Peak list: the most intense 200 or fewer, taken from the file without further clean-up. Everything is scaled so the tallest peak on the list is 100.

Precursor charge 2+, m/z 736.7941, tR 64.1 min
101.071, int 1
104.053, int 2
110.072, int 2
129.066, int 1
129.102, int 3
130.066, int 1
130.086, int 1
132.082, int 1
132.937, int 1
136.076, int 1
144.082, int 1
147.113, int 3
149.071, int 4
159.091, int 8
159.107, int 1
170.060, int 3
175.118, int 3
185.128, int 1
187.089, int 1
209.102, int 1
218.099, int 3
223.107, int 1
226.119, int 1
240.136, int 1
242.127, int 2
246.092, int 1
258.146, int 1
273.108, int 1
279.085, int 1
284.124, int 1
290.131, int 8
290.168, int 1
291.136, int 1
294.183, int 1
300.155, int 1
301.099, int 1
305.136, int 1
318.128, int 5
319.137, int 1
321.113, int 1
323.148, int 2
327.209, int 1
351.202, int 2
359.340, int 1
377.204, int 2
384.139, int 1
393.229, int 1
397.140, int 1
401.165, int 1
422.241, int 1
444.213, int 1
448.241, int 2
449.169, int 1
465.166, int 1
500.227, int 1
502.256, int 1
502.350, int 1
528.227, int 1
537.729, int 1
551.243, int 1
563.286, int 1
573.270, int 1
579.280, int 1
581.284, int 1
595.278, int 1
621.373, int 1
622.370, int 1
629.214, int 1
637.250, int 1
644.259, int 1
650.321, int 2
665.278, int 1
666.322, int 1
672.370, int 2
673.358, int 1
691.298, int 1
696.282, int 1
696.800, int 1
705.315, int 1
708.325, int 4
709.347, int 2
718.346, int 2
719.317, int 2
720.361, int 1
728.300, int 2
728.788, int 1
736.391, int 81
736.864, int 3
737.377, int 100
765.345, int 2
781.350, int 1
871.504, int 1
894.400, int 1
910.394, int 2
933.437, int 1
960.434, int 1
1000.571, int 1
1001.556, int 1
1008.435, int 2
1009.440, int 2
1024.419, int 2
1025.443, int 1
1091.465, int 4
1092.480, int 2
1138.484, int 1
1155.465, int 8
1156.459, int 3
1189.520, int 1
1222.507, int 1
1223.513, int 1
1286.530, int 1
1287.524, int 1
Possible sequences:
* WMM(+15.99)NEDAMATEK - likely, 65%
* WMMNEDAM(+15.99)ATEK - unlikely, 35%
Observed mass: 1471.574 Da
Explained peaks (first sequence): 1155.465 -> y10, 159.091 -> immonium W, 290.131 -> a2, 318.128 -> b2, 1091.465 -> y10-CH4SO, 1156.459 -> y10 M+1, 129.102 -> y1-H2O, 147.113 -> y1, 1008.435 -> y9, 765.345 -> y7, 104.053 -> immonium M, 448.241 -> y4, 650.321 -> y6, 1009.440 -> y9 M+1, 377.204 -> y3, 1286.530 -> y11, 894.400 -> y8, 1287.524 -> y11 M+1, 579.280 -> y5, 130.086 -> y1-NH3, 1222.507 -> y11-CH4SO, 258.146 -> y2-H2O, 291.136 -> a2 M+1, 1223.513 -> y11-CH4SO M+1, 465.166 -> b3, 401.165 -> b3-CH4SO

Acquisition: Peptides were generated by digestion with trypsin. Fragmentation by HCD; spectra measured on Orbitrap Exploris 480.